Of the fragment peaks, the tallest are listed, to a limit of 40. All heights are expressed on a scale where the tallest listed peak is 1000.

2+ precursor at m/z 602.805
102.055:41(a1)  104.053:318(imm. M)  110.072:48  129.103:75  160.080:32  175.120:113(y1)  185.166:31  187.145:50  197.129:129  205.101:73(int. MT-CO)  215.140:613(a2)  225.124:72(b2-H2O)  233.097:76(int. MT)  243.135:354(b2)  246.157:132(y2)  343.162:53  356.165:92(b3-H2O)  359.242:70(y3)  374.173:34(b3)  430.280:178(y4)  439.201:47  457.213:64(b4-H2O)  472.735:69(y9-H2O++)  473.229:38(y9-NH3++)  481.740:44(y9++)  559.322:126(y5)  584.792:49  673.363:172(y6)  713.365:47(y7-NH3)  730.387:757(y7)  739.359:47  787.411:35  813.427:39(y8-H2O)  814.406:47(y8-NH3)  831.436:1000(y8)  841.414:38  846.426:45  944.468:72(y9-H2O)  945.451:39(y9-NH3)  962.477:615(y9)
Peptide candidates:
- ELMTGNEAIAR - 0.99
Elemental formula: C49H85N15O18S
Backbone bonds with an ion: 9 of 10
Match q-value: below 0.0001

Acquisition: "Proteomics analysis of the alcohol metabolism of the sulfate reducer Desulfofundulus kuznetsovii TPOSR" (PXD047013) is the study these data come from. Derived from Desulfofundulus sp. TPOSR. Sample conditions: strain: TPOSR (DSM 110707); genome: GCF_011393055.1; material: cells; treatment: lactate (20 mM) as electron donor; time: mid-exponential phase. enzyme=trypsin. MS/MS on Orbitrap Exploris 480, fragmentation by HCD.